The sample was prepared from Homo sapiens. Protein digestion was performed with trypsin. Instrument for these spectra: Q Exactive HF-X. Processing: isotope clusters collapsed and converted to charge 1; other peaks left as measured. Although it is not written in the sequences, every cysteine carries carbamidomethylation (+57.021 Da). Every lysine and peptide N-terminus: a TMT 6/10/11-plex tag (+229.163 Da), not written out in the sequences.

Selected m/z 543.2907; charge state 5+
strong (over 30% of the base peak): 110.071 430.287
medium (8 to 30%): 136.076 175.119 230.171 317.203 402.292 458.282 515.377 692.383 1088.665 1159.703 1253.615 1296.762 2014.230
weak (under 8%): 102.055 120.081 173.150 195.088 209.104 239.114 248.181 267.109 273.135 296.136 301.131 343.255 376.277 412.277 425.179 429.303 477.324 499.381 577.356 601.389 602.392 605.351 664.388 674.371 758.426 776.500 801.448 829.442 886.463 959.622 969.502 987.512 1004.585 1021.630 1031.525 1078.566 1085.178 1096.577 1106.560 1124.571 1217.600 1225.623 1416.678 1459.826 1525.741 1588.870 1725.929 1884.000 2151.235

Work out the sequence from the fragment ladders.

Precursor (5+) at m/z 543.2907: neutral mass 2711.417 Da.

Here is the y series, read from the C-terminus and starting from water plus a proton (19.018):
y1 175.119: +156.101 = R
y 959.622: +784.503 = residues left unassigned
y 1088.665: +129.043 = E
y 1159.703: +71.038 = A
y 1296.762: +137.059 = H
y 1459.826: +163.064 = Y
y 1588.870: +129.044 = E
y 1725.929: +137.059 = H
y 1884.000: +158.071 = a gap that could be A + S, or G + T
From the final y ion to the whole peptide (MH+): 828.42 = residues left unassigned

b ladder (N-terminus first), start = proton (1.007):
b1 343.255: +342.248 = L/I with the terminal +229.16
b2 458.282: +115.027 = tentatively D
b3 605.351: +147.069 = F
b4 692.383: +87.032 = S
b5 829.442: +137.059 = H
b6 886.463: +57.021 = G
b7 987.512: +101.049 = T
b8 1124.571: +137.059 = H
b9 1253.615: +129.044 = E
b10 1416.678: +163.063 = Y

From these steps alone: L<gap 115.027>FSHGTHEYHAE<gap 784.503>R. L = Leu or Ile.

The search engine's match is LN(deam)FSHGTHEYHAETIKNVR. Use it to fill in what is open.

115.027 Da is N(deam), whose residues add up to 115.027.
784.503 Da is TIK(tmt)NV, whose residues add up to 784.501.
The whole peptide comes to 2711.419 Da, against 2711.417 measured.

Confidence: 99%
Peak assignments:
102.055: Imm-E
110.071: Imm-H
120.081: Imm-F
136.076: Imm-Y
175.119: y1
195.088: int(HG)
209.104: int(HA)
230.171: cleaved tag
239.114: int(TH)
267.109: int(HE)
273.135: int(YH-CO)
296.136: int(HGT)
301.131: int(YH)
343.255: b1
425.179: int(GTHE)
430.287: a2
458.282: b2
577.356: a3
605.351: b3
664.388: a4
674.371: b4-H2O
692.383: b4
801.448: a5
829.442: b5
886.463: b6
959.622: y6
969.502: b7-H2O
987.512: b7
1088.665: y7
1096.577: a8
1106.560: b8-H2O
1124.571: b8
1159.703: y8
1225.623: a9
1253.615: b9
1296.762: y9
1416.678: b10
1459.826: y10
1588.870: y11
1725.929: y12
1884.000: y14